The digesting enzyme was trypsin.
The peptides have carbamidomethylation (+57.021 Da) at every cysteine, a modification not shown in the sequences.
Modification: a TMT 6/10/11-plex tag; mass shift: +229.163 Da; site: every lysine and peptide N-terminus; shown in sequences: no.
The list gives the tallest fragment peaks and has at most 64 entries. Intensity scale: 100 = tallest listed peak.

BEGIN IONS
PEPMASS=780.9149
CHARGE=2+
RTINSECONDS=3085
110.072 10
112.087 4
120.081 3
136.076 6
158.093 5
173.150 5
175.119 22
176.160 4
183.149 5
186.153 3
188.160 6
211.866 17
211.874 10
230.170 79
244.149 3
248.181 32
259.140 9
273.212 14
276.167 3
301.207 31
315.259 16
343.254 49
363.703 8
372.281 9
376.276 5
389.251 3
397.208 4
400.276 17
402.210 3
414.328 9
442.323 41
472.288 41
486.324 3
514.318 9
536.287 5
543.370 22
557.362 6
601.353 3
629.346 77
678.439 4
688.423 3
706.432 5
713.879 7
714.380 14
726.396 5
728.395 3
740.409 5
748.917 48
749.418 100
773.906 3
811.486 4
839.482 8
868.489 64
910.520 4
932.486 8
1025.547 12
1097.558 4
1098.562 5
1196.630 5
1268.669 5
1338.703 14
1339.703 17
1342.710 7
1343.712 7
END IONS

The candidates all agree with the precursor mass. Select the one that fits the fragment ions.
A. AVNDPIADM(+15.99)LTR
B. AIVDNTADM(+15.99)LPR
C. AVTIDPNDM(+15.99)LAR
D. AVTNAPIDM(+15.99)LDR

Answer: A
b and y ion matches: 13 for A, 2 for B, 3 for C and 3 for D.

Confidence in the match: almost certain
Marked peaks: Imm-R-17 at 112.087; y1-17 at 158.093; y1 at 175.119; tag ion at 230.170; y2-17 at 259.140; a1 at 273.212; y2 at 276.167; b1 at 301.207; a2 at 372.281; y3 at 389.251; internal DPIA at 397.208; b2 at 400.276; y4-64 at 472.288; a3 at 486.324; b3 at 514.318; y4 at 536.287; a4 at 601.353; b4 at 629.346; b5 at 726.396; precursor-64(2+) at 748.917; a6 at 811.486; b6 at 839.482; y8-64 at 868.489; b7 at 910.520; y8 at 932.486; b8 at 1025.547; y10-64 at 1097.558; y10-64 iso1 at 1098.562; y11-64 at 1196.630